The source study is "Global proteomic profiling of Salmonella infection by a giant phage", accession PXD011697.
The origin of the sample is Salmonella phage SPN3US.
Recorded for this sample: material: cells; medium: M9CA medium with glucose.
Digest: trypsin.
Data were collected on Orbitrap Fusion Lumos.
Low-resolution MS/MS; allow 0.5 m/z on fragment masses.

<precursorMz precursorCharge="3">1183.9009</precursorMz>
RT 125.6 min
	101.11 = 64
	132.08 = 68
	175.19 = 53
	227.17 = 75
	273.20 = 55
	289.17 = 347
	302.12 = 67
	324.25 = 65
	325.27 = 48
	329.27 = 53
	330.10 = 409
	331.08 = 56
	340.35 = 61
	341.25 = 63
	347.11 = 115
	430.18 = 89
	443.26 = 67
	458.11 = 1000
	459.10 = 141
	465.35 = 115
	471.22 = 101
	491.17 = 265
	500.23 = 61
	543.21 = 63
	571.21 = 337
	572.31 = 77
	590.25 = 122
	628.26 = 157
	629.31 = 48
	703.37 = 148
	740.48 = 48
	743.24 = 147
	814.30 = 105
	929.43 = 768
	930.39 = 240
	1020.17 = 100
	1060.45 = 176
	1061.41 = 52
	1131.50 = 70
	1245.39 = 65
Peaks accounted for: y1 at 175.19 | y3 at 289.17 | a2 at 302.12 | b2 at 330.10 | a3 at 430.18 | b3 at 458.11 | b3 isotope at 459.10 | y9 2+ at 465.35 | y5 at 491.17 | a4 at 543.21 | b4 at 571.21 | y6 at 590.25 | b5 at 628.26 | b5 isotope at 629.31 | y7 at 703.37 | b6 at 743.24 | b7 at 814.30 | y9 at 929.43 | y9 isotope at 930.39 | y21 2+ at 1020.17 | y10 at 1060.45 | y10 isotope at 1061.41 | y11 at 1131.50
Match: C(pyrocam)WQLGDANPILFIHDVGAGGLSNAMPELVSDGGR
How sure: 0.40
Runners-up: other - 0.60